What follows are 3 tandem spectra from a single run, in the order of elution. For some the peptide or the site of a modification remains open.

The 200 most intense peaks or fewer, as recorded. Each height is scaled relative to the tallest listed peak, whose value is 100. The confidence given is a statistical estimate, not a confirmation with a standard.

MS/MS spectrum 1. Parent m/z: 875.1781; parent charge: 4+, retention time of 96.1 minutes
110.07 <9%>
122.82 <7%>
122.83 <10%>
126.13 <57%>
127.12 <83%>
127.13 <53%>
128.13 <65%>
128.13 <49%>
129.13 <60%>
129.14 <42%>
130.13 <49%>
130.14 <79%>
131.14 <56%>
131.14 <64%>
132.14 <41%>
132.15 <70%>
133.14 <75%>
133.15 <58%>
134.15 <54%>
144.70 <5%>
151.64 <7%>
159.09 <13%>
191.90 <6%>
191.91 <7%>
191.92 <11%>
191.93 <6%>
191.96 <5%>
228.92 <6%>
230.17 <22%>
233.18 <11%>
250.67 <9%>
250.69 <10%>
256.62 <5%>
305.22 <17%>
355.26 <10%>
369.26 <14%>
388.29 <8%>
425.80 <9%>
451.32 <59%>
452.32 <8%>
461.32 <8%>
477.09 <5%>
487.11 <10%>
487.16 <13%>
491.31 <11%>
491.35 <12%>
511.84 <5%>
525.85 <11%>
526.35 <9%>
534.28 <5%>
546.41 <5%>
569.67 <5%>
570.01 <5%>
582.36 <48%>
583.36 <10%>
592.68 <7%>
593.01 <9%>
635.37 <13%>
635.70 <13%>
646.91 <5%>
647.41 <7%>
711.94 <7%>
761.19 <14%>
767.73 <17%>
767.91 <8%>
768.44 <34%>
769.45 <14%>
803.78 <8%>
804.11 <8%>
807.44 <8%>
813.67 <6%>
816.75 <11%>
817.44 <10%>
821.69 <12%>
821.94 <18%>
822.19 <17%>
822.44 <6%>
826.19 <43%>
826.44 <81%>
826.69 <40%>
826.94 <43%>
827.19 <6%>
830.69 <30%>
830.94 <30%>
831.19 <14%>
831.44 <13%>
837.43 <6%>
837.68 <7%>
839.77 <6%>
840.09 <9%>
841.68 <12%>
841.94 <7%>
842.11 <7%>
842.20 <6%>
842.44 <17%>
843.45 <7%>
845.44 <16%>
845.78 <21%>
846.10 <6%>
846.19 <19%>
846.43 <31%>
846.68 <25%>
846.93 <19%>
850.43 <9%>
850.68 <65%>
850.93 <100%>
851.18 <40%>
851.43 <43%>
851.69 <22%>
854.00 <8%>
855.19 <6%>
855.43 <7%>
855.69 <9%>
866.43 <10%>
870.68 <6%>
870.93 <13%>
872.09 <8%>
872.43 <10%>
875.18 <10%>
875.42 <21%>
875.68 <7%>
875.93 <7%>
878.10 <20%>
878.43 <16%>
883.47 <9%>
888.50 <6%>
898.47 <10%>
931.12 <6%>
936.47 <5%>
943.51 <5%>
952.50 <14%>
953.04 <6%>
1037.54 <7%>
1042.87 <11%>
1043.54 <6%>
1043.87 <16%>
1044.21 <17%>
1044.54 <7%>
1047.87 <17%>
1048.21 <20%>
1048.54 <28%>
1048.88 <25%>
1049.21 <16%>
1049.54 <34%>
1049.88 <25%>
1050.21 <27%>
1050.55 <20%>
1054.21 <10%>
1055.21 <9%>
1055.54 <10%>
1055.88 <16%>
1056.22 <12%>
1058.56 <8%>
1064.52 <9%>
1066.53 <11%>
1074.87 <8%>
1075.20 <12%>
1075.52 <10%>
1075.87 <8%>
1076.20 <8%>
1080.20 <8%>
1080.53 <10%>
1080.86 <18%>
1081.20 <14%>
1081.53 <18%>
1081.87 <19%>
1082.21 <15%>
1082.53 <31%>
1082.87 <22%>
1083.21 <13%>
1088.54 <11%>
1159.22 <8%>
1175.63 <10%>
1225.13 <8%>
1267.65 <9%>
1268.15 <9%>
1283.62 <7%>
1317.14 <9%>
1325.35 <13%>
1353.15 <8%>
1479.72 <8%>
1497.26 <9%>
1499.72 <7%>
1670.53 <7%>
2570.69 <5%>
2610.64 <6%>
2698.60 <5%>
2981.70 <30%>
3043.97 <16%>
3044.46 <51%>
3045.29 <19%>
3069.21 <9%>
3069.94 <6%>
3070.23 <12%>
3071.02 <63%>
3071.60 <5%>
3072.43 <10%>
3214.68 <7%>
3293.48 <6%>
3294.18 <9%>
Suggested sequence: [TMTpro]-K[TMTpro]IAELEEERSQGSTS[Phospho]NS[Phospho]DWMK[TMTpro] (very low, 35%); alternatively [TMTpro]-K[TMTpro]IAELEEERSQGS[Phospho]TSNS[Phospho]DWMK[TMTpro] (very low, 30%); alternatively [TMTpro]-K[TMTpro]IAELEEERS[Phospho]QGSTSNS[Phospho]DWMK[TMTpro] (very low, 15%); alternatively [TMTpro]-K[TMTpro]IAELEEERSQGST[Phospho]SNS[Phospho]DWMK[TMTpro] (very low, 15%)
Too few site-determining ions to place the modification firmly.
Fragment annotation for the leading candidate:
  126.13 reporter ion
  127.12 reporter ion
  127.13 reporter ion
  128.13 reporter ion
  128.13 reporter ion
  129.13 reporter ion
  129.14 reporter ion
  130.13 reporter ion
  130.14 reporter ion
  131.14 reporter ion
  131.14 reporter ion
  132.14 reporter ion
  132.15 reporter ion
  133.14 reporter ion
  133.15 reporter ion
  134.15 reporter ion
  159.09 imm. W
  305.22 tag ion
  369.26 b1++
  425.80 b2++
  451.32 y1+
  452.32 y1+ M+1
  461.32 b3++
  525.85 b4++
  526.35 b4++ M+1
  569.67 b9+++
  570.01 b9+++ M+1
  582.36 y2+
  583.36 y2+ M+1
  646.91 b6++
  647.41 b6++ M+1
  768.44 y3+
  769.45 y3+ M+1
  816.75 b16+++
  850.68 prec-H3PO4++++
  850.93 prec-H3PO4++++ M+1
  851.18 prec-H3PO4++++ M+2
  851.43 prec-H3PO4++++ M+3
  854.00 b9++
  870.68 prec-H2O++++
  870.93 prec-NH3++++
  875.18 prec++++
  883.47 y4+
  952.50 y5-H3PO4+
  953.04 b11-NH3++
  1066.53 y6-H3PO4+
  1175.63 b16-H3PO4++

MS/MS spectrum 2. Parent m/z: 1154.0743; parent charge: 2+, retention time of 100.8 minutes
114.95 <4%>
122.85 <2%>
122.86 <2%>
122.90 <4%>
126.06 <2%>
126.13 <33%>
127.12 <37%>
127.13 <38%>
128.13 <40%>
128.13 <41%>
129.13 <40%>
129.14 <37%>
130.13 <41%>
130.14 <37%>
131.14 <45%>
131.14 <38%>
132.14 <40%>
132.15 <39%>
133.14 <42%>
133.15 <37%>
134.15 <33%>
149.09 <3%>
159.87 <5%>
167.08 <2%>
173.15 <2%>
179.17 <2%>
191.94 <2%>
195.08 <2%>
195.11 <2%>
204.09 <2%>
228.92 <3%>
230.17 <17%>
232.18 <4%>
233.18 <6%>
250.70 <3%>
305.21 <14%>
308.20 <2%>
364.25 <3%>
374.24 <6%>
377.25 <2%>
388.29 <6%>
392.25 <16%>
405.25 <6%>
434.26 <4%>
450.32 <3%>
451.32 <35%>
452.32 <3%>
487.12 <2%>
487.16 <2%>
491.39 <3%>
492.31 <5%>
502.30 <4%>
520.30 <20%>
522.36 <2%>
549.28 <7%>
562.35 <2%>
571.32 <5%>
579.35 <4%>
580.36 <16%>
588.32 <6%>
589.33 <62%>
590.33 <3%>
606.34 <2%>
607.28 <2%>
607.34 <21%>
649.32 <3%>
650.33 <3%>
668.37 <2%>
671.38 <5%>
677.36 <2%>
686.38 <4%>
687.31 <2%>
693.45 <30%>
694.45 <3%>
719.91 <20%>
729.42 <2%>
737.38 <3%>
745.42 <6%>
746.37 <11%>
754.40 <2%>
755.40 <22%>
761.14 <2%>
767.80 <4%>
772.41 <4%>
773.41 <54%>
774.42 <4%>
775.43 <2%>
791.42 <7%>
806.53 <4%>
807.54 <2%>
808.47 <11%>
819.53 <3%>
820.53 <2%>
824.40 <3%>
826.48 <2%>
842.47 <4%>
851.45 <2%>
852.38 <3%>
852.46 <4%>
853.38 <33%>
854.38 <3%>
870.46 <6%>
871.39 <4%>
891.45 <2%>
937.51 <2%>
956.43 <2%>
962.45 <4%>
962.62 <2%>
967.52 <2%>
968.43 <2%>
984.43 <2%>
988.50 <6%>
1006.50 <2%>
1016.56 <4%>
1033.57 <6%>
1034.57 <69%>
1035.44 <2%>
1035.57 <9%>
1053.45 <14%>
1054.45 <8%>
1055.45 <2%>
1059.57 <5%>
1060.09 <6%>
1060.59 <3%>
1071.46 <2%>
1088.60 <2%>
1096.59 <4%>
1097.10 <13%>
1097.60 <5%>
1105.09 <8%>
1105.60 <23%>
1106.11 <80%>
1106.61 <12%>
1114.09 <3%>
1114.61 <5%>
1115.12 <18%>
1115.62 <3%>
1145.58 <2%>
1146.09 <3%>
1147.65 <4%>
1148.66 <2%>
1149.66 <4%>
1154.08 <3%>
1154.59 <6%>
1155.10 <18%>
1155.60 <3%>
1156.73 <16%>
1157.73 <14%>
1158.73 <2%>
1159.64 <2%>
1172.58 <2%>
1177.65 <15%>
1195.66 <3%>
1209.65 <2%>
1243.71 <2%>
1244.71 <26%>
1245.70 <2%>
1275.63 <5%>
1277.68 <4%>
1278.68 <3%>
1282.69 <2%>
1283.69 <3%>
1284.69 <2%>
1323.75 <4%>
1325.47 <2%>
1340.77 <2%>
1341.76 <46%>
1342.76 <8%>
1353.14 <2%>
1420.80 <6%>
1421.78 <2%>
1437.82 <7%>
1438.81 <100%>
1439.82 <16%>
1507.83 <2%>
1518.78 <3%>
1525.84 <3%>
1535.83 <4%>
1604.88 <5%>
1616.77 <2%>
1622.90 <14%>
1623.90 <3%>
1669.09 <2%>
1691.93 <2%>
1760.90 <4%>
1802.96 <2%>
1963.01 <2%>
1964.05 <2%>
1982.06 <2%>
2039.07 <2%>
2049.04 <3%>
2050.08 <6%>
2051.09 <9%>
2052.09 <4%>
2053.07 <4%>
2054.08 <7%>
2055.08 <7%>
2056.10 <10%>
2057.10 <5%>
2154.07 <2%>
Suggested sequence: [TMTpro]-EDTSSC[Carbamidomethyl]S[Phospho]PPGVLLEK[TMTpro] (fairly high, 85%)
Formula: C83[13C]14H162N19[15N]4O36PS
Precursor error: -0.9 ppm
Residues the ladder does not order: G10-V11
Fragment annotation:
  126.13 reporter ion
  127.12 reporter ion
  127.13 reporter ion
  128.13 reporter ion
  128.13 reporter ion
  129.13 reporter ion
  129.14 reporter ion
  130.13 reporter ion
  130.14 reporter ion
  131.14 reporter ion
  131.14 reporter ion
  132.14 reporter ion
  132.15 reporter ion
  133.14 reporter ion
  133.15 reporter ion
  134.15 reporter ion
  305.21 tag ion
  434.26 b1+
  451.32 y1+
  452.32 y1+ M+1
  549.28 b2+
  562.35 y2-H2O+
  580.36 y2+
  650.33 b3+
  693.45 y3+
  694.45 y3+ M+1
  806.53 y4+
  807.54 y4+ M+1
  824.40 b5+
  956.43 a6+
  962.62 y6+
  984.43 b6+
  1053.45 b7-H3PO4+
  1054.45 b7-H3PO4+ M+1
  1055.45 b7-H3PO4+ M+2
  1105.09 prec-H3PO4++
  1154.08 prec++
  1154.59 prec++ M+1
  1156.73 y8+
  1157.73 y8+ M+1
  1158.73 y8+ M+2

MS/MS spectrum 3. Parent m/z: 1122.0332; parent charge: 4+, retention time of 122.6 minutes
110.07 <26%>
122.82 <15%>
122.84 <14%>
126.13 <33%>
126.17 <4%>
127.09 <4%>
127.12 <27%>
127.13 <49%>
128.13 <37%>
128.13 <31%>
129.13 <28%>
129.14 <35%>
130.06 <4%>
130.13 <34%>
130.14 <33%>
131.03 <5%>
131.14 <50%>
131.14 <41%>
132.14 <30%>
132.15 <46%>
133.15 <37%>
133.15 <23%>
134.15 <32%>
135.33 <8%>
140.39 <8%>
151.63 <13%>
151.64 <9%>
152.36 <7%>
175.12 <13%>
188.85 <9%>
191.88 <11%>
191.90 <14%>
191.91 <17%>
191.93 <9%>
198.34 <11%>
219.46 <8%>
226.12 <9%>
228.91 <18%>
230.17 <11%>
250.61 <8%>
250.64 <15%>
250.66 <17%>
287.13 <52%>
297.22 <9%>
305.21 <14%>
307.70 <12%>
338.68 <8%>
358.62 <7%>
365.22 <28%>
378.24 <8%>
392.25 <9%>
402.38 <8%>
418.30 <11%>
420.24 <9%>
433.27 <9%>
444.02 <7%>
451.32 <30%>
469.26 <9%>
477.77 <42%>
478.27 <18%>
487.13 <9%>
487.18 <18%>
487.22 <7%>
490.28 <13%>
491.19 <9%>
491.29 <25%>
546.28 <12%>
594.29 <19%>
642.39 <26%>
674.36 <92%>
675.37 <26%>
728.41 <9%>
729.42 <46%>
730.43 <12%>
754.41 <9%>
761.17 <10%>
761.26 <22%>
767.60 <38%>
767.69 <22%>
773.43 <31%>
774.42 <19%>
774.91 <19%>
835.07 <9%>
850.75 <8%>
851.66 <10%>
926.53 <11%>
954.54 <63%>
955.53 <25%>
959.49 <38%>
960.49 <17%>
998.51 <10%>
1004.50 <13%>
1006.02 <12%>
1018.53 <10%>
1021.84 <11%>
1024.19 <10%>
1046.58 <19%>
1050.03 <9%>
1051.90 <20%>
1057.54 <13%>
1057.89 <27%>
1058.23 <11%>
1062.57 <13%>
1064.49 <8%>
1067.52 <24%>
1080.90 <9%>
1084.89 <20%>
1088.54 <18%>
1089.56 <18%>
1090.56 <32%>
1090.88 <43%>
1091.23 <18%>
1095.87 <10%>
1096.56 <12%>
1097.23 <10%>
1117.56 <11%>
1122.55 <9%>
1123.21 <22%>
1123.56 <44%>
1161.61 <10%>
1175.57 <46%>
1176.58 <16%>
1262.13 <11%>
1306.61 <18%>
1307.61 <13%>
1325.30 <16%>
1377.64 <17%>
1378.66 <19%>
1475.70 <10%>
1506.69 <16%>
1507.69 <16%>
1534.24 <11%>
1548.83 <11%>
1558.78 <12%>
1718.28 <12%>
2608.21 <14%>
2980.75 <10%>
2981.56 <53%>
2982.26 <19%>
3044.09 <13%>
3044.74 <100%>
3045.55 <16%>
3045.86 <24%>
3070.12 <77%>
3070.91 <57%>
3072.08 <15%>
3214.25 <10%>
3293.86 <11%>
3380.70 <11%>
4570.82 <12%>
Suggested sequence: [TMTpro]-LSHSPQPPNLGDPVEHLS[Phospho]ETSGDSLEAMSEGEVPSPFAR (low, 40%); alternatively [TMTpro]-LSHSPQPPNLGDPVEHLSETS[Phospho]GDSLEAMSEGEVPSPFAR (very low, 20%); alternatively [TMTpro]-LSHSPQPPNLGDPVEHLSETSGDS[Phospho]LEAMSEGEVPSPFAR (very low, 20%); alternatively [TMTpro]-LSHSPQPPNLGDPVEHLSET[Phospho]SGDSLEAMSEGEVPSPFAR (very low, 10%)
Too few site-determining ions to place the modification firmly.
Fragment annotation for the leading candidate:
  110.07 imm. H
  126.13 reporter ion
  127.12 reporter ion
  127.13 reporter ion
  128.13 reporter ion
  128.13 reporter ion
  129.13 reporter ion
  129.14 reporter ion
  130.13 reporter ion
  130.14 reporter ion
  131.14 reporter ion
  131.14 reporter ion
  132.14 reporter ion
  132.15 reporter ion
  133.15 reporter ion
  133.15 reporter ion
  134.15 reporter ion
  175.12 y1+
  305.21 tag ion
  365.22 b4++
  418.30 b1+
  469.26 b6-NH3++
  477.77 b6++
  478.27 b6++ M+1
  490.28 y4+
  594.29 internal-PPNLGD
  642.39 b3+
  674.36 y6+
  675.37 y6+ M+1
  729.42 b4+
  730.43 b4+ M+1
  773.43 y7+
  774.42 b12++
  954.54 b6+
  955.53 b6+ M+1
  959.49 y9+
  960.49 y9+ M+1
  1088.54 y10+
  1175.57 y11+
  1176.58 y11+ M+1
  1306.61 y12+
  1307.61 y12+ M+1
  1377.64 y13+
  1378.66 y13+ M+1
  1506.69 y14+
  1507.69 y14+ M+1

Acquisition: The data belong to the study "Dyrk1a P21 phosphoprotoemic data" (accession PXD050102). The sample was taken from Mus musculus. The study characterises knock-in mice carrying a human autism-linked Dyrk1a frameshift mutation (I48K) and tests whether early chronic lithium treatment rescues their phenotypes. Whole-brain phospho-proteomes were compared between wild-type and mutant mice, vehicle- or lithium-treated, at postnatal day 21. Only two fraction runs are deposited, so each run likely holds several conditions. Whole brains snap-frozen, trypsin-digested, fractionated by solid-phase extraction; phosphopeptides enriched by site-specific antibody immunoaffinity (protein A beads); LC-MS/MS on Orbitrap Fusion. Experimental condition: material: whole brain; time: postnatal day 21; extract: phosphopeptide immunoaffinity enrichment. Proteins were proteolysed with trypsin. Precursors were fragmented using HCD; instrument: Orbitrap Fusion.